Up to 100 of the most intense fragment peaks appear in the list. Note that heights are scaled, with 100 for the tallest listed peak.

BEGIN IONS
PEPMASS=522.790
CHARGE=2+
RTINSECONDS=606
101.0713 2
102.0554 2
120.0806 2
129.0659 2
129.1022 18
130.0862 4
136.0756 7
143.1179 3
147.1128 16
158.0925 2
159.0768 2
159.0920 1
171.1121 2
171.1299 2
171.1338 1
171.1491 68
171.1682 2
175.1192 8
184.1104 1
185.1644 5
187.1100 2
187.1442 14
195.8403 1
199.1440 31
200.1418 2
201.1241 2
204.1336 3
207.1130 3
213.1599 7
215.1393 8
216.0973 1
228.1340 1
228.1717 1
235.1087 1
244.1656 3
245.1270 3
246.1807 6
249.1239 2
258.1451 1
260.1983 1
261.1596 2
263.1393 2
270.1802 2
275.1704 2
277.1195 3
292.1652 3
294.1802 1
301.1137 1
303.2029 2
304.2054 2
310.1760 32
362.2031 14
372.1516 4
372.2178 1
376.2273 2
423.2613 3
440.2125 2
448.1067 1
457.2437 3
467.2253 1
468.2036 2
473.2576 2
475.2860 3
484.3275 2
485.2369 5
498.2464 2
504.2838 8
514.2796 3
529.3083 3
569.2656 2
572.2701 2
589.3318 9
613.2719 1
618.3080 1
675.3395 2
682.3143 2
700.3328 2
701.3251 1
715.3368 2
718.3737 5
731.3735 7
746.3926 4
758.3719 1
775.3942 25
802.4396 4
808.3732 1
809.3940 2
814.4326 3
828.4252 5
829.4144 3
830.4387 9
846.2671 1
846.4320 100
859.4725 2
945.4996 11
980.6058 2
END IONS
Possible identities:
1. VVAGENISQK: 99%
Modifications: none
Chemical formula: C44H77N13O16
Calculated monoisotopic mass: 1043.5611 Da
Cleavages seen: 9 of 9
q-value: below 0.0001
Source protein: TonB-dependent receptor plug (Celly_0667, F0RBA0)
Species: Cellulophaga lytica
Observed mass: 1043.565 Da
Order not fixed by the main ion series: none
Annotation: y8 = 846.4320, a2 = 171.1491, b2 = 199.1440, y7 = 775.3942, y1-H2O = 129.1022, y1 = 147.1128, y3 = 362.2031, y9 = 945.4996, y5 = 589.3318, y6 = 718.3737, y8-H2O = 828.4252, y1-NH3 = 130.0862, int. AGEN = 372.1516, precursor-NH3++ = 514.2796, y4 = 475.2860, int. VA-CO = 143.1179, y2 = 275.1704, int. VA = 171.1121, b3 = 270.1802, immonium E = 102.0554, y9++ = 473.2576, int. AG = 129.0659, int. IS = 201.1241, immonium Q = 101.0713, y7-NH3 = 758.3719, int. NI = 228.1340, int. SQ = 216.0973, y2-NH3 = 258.1451, int. GEN = 301.1137

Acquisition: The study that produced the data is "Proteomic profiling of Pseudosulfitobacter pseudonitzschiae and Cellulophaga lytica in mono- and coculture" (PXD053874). Organisms in this study: Cellulophaga lytica and Pseudosulfitobacter pseudonitzschiae. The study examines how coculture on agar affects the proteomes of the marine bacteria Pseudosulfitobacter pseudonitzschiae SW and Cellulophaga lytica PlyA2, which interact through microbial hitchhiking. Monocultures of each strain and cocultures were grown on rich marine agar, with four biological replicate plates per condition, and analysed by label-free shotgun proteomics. Sample conditions: material: cells from agar colonies; medium: RMAR agar (1.2% agar). The proteins were cleaved with trypsin. Instrument and fragmentation method: Orbitrap Exploris 480, HCD.